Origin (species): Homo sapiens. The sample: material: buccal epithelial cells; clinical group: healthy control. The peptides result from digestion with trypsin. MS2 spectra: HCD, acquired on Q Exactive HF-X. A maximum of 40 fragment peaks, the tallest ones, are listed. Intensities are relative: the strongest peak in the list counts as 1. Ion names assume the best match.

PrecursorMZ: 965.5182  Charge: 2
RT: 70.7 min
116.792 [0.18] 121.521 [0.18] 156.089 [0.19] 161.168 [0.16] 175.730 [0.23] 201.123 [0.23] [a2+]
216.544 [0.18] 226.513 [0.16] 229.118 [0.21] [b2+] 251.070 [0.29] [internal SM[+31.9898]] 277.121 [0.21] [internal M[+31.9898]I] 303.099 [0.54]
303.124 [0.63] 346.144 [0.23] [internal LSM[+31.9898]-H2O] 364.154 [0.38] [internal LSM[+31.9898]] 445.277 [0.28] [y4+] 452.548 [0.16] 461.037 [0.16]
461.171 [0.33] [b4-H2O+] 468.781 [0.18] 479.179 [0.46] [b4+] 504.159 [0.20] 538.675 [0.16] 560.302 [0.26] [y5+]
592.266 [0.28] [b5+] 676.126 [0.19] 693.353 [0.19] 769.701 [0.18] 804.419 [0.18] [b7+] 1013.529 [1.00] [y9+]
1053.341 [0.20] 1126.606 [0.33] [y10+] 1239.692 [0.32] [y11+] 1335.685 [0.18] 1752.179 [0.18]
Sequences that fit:
* DLSM[+31.9898]IVLLPNEIDGLQK (90%)
PTMs: dioxidation on M4
Molecular formula: C84H144N20O29S
Error: +4.6 ppm
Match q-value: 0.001